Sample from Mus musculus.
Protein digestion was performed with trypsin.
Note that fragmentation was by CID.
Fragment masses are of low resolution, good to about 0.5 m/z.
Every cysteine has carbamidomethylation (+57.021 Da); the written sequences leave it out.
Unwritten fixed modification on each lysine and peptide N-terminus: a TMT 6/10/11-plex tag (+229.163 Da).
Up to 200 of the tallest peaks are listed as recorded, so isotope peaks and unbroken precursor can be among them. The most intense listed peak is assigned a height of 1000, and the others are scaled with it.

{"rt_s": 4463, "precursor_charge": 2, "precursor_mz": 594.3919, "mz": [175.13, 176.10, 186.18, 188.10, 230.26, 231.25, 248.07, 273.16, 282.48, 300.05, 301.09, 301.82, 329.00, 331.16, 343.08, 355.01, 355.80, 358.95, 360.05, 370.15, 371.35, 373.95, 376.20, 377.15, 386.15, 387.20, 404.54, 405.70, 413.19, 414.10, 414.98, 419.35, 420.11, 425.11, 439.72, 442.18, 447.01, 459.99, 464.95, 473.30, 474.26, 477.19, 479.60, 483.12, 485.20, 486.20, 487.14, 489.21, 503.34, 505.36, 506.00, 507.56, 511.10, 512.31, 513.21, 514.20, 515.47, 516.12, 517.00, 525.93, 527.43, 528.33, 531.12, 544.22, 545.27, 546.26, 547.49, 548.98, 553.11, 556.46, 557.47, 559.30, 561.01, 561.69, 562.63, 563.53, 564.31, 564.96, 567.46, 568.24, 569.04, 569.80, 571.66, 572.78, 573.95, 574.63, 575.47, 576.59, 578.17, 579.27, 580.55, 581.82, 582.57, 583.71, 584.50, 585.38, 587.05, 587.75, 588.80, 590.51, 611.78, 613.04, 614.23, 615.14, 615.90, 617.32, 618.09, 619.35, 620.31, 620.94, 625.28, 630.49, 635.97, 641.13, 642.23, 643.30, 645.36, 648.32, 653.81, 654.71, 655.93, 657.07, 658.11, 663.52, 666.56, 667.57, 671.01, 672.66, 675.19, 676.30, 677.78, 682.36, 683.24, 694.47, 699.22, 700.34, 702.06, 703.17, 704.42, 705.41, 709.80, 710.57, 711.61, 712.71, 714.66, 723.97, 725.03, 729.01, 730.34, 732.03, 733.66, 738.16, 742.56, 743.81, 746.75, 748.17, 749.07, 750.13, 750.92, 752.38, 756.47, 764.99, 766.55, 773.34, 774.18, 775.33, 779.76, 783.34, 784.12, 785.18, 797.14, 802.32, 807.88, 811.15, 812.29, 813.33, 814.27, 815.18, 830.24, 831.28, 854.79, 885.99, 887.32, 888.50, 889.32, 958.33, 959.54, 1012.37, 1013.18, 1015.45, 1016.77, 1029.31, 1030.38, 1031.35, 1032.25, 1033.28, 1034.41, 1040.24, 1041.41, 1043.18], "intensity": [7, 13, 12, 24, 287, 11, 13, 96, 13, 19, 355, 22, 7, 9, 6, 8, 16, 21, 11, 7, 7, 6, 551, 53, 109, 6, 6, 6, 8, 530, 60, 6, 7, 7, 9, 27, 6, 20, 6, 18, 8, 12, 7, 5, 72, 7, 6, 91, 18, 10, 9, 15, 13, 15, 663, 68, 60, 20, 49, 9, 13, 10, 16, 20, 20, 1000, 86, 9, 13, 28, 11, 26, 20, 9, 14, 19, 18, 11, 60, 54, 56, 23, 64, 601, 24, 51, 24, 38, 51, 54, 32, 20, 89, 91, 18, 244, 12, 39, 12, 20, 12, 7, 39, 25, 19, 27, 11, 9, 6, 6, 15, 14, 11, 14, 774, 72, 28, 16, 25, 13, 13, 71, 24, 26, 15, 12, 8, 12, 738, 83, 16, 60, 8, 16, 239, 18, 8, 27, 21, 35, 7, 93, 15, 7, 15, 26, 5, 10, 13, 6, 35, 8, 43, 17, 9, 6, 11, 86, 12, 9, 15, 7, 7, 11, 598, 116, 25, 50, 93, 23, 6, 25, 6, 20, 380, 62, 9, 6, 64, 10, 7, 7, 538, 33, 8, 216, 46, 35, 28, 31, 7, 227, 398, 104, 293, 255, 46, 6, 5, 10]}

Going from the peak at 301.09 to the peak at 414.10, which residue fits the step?
A gap of 113.01 fits leucine or isoleucine (L/I), residue mass 113.08.

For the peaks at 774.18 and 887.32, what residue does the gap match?
The gap equals 113.14 and corresponds to leucine or isoleucine (L/I), which has a residue mass of 113.08.

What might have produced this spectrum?
#1 ALVEGIK, 99%

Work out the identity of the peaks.
a1: 273.16
b1: 301.09
y1: 376.20
y1 isotope: 377.15
a2: 386.15
b2: 414.10
b2 isotope: 414.98
a3: 485.20
y2: 489.21
b3: 513.21
b3 isotope: 514.20
y3: 546.26
prec-H2O 2+: 585.38
b4: 642.23
b4 isotope: 643.30
y4: 675.19
y4 isotope: 676.30
b5: 699.22
b5 isotope: 700.34
y5: 774.18
y5 isotope: 775.33
b6: 812.29
b6 isotope: 813.33
y6: 887.32
y6 isotope: 888.50

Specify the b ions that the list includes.
b1, b2, b3, b4, b5 and b6.

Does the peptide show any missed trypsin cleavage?
There are none.

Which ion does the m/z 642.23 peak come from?
m/z 642.23 is b4: the first 4 residues (ALVE), charge 1+.